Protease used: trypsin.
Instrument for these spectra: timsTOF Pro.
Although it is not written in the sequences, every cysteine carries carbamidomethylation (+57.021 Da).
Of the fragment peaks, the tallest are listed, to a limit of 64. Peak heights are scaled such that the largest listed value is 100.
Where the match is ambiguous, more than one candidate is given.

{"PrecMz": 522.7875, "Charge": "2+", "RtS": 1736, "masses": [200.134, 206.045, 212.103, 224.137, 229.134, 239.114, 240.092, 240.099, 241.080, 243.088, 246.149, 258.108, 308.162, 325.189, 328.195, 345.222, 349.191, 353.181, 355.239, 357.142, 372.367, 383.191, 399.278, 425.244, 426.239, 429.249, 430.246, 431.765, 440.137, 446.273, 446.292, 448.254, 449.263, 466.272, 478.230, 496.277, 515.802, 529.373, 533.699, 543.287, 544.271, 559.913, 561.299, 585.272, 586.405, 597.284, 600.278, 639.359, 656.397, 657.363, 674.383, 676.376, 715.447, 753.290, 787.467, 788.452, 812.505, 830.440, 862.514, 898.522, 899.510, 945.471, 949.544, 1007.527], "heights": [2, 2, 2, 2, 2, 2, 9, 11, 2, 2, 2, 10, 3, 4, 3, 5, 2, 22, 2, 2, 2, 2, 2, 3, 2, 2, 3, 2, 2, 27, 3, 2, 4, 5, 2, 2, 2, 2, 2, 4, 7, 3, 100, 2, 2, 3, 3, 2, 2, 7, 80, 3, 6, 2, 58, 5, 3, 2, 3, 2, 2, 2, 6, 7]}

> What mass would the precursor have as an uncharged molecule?
1043.560 Da; that is (m/z − 1.00728) times 2.

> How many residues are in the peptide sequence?
Its length is 9 residues.

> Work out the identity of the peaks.
345.22 (y3 +VAR), 446.27 (y4 +T), 561.30 (y5 +D), 674.38 (y6 +I), 787.47 (y7 +L), 258.11 (b2 +EQ), 328.20 (y3-NH3), 429.25 (y4-NH3), 543.29 (y5-H2O), 544.27 (y5-NH3), 449.26 (y8-H2O++), 240.10 (b2-H2O), 241.08 (b2-NH3), 353.18 (b3-H2O)

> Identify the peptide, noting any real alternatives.
EQLIDTVAR
Confidence: 99%
Runners-up: -